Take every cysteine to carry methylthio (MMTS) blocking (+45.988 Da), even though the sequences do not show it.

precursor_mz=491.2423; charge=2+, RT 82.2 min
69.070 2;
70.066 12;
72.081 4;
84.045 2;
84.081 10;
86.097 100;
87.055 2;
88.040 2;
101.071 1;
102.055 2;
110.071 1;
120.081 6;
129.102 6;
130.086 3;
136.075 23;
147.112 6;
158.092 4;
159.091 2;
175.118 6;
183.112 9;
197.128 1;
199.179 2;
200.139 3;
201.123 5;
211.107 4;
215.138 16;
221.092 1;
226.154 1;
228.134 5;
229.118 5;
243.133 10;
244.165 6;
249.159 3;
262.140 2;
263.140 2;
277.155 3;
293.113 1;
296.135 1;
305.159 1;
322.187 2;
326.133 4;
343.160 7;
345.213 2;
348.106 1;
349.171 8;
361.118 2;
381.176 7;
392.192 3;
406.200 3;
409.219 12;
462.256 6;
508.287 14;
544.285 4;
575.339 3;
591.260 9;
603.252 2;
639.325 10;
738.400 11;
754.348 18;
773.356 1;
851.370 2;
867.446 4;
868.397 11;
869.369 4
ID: LNDMVSFR, probability 0.90
Modifications: none; Calculated monoisotopic mass: 980.4750 Da; Precursor error: -5.0 ppm; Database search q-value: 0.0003; Protein's organism: Saccharomyces cerevisiae; Neutral mass: 980.470 Da; Residues whose order the peaks leave open: none
Assigned peaks: 86.097 imm L/I; 754.348 y6; 508.287 y4; 409.219 y3; 868.397 y7; 639.325 y5; 343.160 b3; 175.118 y1; 120.081 imm F; 228.134 b2; 211.107 b2-NH3; 158.092 y1-NH3; 72.081 imm V; 326.133 b3-NH3; 200.139 a2; 392.192 y3-NH3; 322.187 y2; 361.118 internal-NDM; 851.370 y7-NH3; 88.040 imm D; 87.055 imm N; 305.159 y2-NH3
Further peaks fit a co-eluting peptide: IEYLLSDK/2 at m/z 490.77, with 147.112 y1; 243.133 b2; 262.140 y2; 349.171 y3; 406.200 b3; 462.256 y4; 575.339 y5; 738.400 y6; 867.446 y7

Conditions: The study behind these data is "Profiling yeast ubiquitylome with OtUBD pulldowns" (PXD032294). The sample was prepared from Saccharomyces cerevisiae. Conditions of this sample: material: whole cell lysate, affinity pulldown eluate; medium: YPD; time: mid-exponential phase. The protein sample was treated with trypsin for digestion. Measured on Q Exactive.